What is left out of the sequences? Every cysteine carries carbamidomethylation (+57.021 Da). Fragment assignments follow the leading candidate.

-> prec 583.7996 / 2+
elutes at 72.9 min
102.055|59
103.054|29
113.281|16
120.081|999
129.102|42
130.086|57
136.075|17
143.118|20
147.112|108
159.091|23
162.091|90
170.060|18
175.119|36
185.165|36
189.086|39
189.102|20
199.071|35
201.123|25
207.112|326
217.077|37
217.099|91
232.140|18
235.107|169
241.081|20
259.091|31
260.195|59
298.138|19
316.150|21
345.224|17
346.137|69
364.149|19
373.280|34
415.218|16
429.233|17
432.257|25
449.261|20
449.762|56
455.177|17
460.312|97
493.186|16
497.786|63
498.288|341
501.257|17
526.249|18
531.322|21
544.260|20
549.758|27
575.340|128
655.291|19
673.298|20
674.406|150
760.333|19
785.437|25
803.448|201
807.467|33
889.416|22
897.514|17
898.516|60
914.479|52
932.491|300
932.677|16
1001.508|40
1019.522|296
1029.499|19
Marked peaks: [(102.06, "imm E"), (120.08, "imm F"), (129.10, "y_1-H2O"), (130.09, "y_1-NH3"), (147.11, "y_1"), (201.12, "internal SL"), (207.11, "a_2"), (217.10, "b_2-H2O"), (235.11, "b_2"), (241.08, "internal EE-H2O"), (259.09, "internal EE"), (260.20, "y_2"), (298.14, "internal DSL-H2O"), (316.15, "internal DSL"), (346.14, "b_3-H2O"), (364.15, "b_3"), (373.28, "y_3"), (415.22, "internal VDSL"), (429.23, "internal DSLI"), (460.31, "y_4"), (501.26, "y_9-H2O^2"), (575.34, "y_5"), (674.41, "y_6"), (785.44, "y_7-H2O"), (803.45, "y_7"), (914.48, "y_8-H2O"), (932.49, "y_8"), (1001.51, "y_9-H2O"), (1019.52, "y_9")]
Match: FSEEVDSLIK
Probability: 99%
Lower-ranked matches: nothing close
Modified residues: none
Chemical formula: C52H83N11O19
Calculated monoisotopic mass: 1165.5867 Da
Precursor error: -1.7 ppm
Bonds covered: 9 of 9
Observed mass: 1165.585 Da
Order not shown by the fragments: none

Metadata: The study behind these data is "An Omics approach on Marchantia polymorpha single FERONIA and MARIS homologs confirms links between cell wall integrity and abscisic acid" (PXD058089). Sample from Marchantia polymorpha. Conditions of this sample: run type: fraction series; material: thallus with rhizoids; pooled conditions: Tak-1, Tak-2, Mpfer-1, Mpmri-1; extract: strong cation exchange fractionation; fraction: SCX fraction 6. The digest was prepared with trypsin. MS2 spectra: HCD, acquired on Q Exactive Plus.